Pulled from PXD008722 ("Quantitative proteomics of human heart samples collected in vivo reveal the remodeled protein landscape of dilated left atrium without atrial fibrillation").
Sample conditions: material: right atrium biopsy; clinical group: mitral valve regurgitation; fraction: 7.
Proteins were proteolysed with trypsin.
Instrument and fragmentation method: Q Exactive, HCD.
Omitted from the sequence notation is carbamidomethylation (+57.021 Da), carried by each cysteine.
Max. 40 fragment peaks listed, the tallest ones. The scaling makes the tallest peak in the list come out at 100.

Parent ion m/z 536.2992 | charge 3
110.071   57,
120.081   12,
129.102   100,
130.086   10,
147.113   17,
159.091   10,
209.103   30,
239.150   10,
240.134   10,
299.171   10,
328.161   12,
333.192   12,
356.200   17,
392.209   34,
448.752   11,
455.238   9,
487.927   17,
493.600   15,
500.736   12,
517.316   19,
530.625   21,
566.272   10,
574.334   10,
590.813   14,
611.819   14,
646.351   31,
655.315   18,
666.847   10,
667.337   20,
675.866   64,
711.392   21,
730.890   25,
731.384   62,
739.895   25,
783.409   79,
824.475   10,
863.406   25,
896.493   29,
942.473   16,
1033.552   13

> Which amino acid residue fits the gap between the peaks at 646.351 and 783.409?
Subtraction gives 137.058, which matches the residue mass of histidine (H) (137.059).

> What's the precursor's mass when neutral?
The value is 1605.876 Da, the product of (m/z − 1.00728) and 3.

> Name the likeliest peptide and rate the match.
KQGIFHIHEVRDK
Probability correct: 99%
Not ruled out: none found

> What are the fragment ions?
| m/z | ion |
|---|---|
| 147.11 | y1 +K |
| 646.35 | y5 |
| 783.41 | y6 +H |
| 392.21 | y6++ |
| 896.49 | y7 +I |
| 448.75 | y7++ |
| 1033.55 | y8 +H |
| 590.81 | y9++ +F |
| 675.87 | y11++ +GI |
| 739.90 | y12++ +Q |
| 493.60 | y12+++ |
| 574.33 | b5 |
| 711.39 | b6 +H |
| 356.20 | b6++ |
| 824.48 | b7 +I |
| 730.89 | b12++ |
| 129.10 | y1-H2O |
| 130.09 | y1-NH3 |
| 731.38 | y12-NH3++ |
| 239.15 | b2-H2O |
| 240.13 | b2-NH3 |
| 120.08 | b2-H2O++ |
| 530.63 | p-NH3+++ |
| 299.17 | internal QGI |
| 455.24 | internal GIFH |
| 110.07 | imm. H |